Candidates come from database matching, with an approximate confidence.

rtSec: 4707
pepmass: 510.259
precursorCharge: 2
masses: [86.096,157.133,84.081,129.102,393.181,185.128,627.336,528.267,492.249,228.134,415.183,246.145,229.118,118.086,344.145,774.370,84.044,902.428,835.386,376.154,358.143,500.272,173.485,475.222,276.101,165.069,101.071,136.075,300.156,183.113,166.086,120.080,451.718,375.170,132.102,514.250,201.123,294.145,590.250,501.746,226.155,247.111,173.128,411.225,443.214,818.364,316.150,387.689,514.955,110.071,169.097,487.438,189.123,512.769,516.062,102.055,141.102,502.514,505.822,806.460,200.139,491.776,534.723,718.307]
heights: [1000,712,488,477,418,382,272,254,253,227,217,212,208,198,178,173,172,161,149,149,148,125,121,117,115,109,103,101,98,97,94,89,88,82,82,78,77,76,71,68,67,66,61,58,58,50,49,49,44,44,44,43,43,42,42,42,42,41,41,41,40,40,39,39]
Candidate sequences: {"ALDDIVM[Oxidation]QV": "99%"}
PTMs: oxidation on M7; Molecular formula: C43H74N10O16S; Calculated monoisotopic mass: 1018.5005 Da; Intensity explained: 66%; Bond coverage: 7 of 8; Protein match: Chondroitin sulfate synthase 1 (CHSY1, Q86X52); Organism: Homo sapiens; Precursor neutral mass: 1018.503 Da; Order not shown by the fragments: A1-L2
Fragment matches: 118.086 (y1); 246.145 (y2); 393.181 (y3); 492.249 (y4); 835.386 (y7); 185.128 (b2); 300.156 (b3); 415.183 (b4); 528.267 (b5); 627.336 (b6); 774.370 (b7); 902.428 (b8); 228.134 (y2-H2O); 229.118 (y2-NH3); 375.170 (y3-H2O); 376.154 (y3-NH3); 475.222 (y4-NH3); 818.364 (y7-NH3); 157.133 (a2); 500.272 (a5); 501.746 (precursor-NH3^2+); 247.111 (internal-VM[Oxidation]); 276.101 (internal-M[Oxidation]Q); 344.145 (internal-LDD); 443.214 (internal-DDIV); 84.044 (Q-NH3 immonium); 86.096 (L/I immonium); 101.071 (Q immonium)

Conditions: The sample analysed here came from Homo sapiens. Experimental condition: run type: fraction series; strain: SK-N-MC expressing HLA-A*02:01; material: cells; health: Ewing sarcoma; treatment: interferon gamma; dose: 100 IU/mL; time: 24 h; extract: HLA class I peptides (bb7.2 immunoprecipitation); fraction: 5. Take into account that no protease digestion was applied to these peptides. Fragmentation: HCD; instrument: Orbitrap Fusion.